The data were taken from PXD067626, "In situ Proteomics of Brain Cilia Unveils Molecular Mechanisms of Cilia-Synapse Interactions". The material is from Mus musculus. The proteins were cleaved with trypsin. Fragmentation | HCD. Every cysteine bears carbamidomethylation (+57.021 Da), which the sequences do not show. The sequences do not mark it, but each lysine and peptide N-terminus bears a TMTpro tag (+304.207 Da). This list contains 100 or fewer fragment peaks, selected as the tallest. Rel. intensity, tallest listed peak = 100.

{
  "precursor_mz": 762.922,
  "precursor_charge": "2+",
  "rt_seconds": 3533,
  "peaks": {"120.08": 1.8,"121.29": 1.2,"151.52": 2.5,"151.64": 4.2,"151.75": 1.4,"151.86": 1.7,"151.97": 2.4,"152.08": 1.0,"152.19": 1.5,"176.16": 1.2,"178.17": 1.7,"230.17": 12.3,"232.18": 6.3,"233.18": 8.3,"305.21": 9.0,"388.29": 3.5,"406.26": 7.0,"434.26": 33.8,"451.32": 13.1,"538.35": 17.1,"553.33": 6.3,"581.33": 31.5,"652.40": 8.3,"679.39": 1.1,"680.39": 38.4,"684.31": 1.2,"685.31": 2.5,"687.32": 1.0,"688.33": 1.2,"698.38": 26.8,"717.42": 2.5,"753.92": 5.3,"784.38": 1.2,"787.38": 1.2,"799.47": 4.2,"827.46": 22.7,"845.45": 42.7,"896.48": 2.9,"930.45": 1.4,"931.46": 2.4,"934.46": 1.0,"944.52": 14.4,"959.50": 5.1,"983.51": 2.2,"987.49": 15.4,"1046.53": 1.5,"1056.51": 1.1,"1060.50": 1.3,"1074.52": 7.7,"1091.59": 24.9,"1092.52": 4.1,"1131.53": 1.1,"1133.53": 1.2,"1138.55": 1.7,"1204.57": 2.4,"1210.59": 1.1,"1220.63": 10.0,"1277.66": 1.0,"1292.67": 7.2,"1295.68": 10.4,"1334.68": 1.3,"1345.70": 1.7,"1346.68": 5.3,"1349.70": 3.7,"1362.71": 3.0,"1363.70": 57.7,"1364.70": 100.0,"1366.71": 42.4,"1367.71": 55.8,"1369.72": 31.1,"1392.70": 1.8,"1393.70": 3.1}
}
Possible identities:
- EFVFCSK - 99%
Chemical formula: C58[13C]14H111N11[15N]4O18S
Theoretical neutral mass: 1523.8303 Da
Intensity explained: 45%
Cleavages seen: 6 of 6
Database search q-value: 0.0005
Taxon: Mus musculus
Assigned peaks: F immonium = 120.08, whole tag = 305.21, a1 = 406.26, b1 = 434.26, y1 = 451.32, y2 = 538.35, a2 = 553.33, b2 = 581.33, a3 = 652.40, b3 = 680.39, y3 = 698.38, precursor-18^2 = 753.92, a4 = 799.47, b4 = 827.46, y4 = 845.45, y5 = 944.52, a5 = 959.50, b5 = 987.49, a6 = 1046.53, b6-18 = 1056.51, b6 = 1074.52, y6 = 1091.59